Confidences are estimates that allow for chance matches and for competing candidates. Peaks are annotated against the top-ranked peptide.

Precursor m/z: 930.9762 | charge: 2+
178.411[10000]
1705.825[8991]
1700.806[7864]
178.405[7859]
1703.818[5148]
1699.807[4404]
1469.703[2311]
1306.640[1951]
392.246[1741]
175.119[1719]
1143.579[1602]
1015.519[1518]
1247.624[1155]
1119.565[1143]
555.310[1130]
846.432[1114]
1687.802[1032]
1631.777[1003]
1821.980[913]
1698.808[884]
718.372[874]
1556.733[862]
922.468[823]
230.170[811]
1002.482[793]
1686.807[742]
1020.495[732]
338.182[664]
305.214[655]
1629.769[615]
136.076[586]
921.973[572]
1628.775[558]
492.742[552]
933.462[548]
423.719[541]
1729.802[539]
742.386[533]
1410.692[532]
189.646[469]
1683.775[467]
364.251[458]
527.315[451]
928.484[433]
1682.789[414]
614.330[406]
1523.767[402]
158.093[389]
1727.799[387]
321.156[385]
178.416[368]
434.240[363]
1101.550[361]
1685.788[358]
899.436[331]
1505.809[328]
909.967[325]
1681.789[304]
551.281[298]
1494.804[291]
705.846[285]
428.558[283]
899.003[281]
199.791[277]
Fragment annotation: 175.119 y1 | 338.182 y2 | 614.330 y4 | 742.386 y5 | 928.484 y7 | 1015.519 y8 | 1143.579 y9 | 1306.640 y10 | 1469.703 y11 | 392.246 b1 | 555.310 b2 | 718.372 b3 | 846.432 b4 | 933.462 b5 | 1020.495 b6 | 1119.565 b7 | 1247.624 b8 | 1410.692 b9 | 1523.767 b10 | 158.093 y1-NH3 | 321.156 y2-NH3 | 434.240 y3-NH3 | 1002.482 b6-H2O | 1101.550 b7-H2O | 364.251 a1 | 527.315 a2 | 921.973 prec-H2O^2+ | 922.468 prec-NH3^2+ | 136.076 imm. Y | 305.214 intact tag
Call: (+304.21)-SYYQSSVQYLYR
Probability correct: 99%
Chemical formula: C80[13C]7H126N18[15N]2O25
Explained intensity: 31%
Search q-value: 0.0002
Protein's organism: Homo sapiens
Residues whose order the peaks leave open: none

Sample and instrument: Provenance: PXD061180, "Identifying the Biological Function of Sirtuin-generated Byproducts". Species of origin: Homo sapiens. Enzymatic digestion was performed using trypsin. For these measurements the instrument was Orbitrap Fusion Lumos and fragmentation was done by HCD.